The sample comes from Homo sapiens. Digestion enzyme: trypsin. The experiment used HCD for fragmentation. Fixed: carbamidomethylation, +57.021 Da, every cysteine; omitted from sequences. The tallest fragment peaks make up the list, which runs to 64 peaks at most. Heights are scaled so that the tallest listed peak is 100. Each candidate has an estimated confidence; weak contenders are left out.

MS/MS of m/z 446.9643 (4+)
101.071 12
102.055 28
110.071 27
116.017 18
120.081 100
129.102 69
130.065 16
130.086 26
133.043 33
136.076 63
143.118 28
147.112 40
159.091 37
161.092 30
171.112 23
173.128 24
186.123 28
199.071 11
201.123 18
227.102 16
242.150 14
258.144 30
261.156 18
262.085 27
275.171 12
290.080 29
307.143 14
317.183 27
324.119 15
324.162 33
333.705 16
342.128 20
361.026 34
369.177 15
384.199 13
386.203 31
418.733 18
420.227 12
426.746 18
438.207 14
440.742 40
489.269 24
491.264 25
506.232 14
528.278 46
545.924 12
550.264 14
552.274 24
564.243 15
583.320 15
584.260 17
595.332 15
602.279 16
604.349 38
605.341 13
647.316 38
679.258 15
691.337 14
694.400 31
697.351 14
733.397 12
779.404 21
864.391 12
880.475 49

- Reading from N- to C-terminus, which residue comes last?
  Lysine, K.

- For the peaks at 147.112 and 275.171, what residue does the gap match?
  Observed 128.059, residue mass 128.059, matched to glutamine (Q).

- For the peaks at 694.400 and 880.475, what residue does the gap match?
  That is a gap of 186.075, so it matches tryptophan (W) (residue mass 186.079).

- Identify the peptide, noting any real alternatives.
  ISTRHVWPEDCEQK [almost certain]

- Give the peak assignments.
  101.07 -> immonium Q, 102.06 -> immonium E, 110.07 -> immonium H, 129.10 -> y1-H2O, 130.09 -> y1-NH3, 133.04 -> immonium C(cam), 147.11 -> y1, 159.09 -> immonium W, 173.13 -> a2, 201.12 -> b2, 258.14 -> y2-NH3, 275.17 -> y2, 324.12 -> internal PED-H2O, 342.13 -> internal PED, 386.20 -> y3-H2O, 440.74 -> b7^2, 489.27 -> b8^2, 564.24 -> y4, 595.33 -> b5, 694.40 -> b6, 880.48 -> b7

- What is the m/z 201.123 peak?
  The identity of the m/z 201.123 peak is b2: the first 2 residues (IS), charge 1+.

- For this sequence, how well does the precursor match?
  m/z calculated: 446.9651. Resulting error: -1.7 ppm.

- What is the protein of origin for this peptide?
  Threonine synthase-like 1 (THNSL1, Q8IYQ7), residues 232 to 245.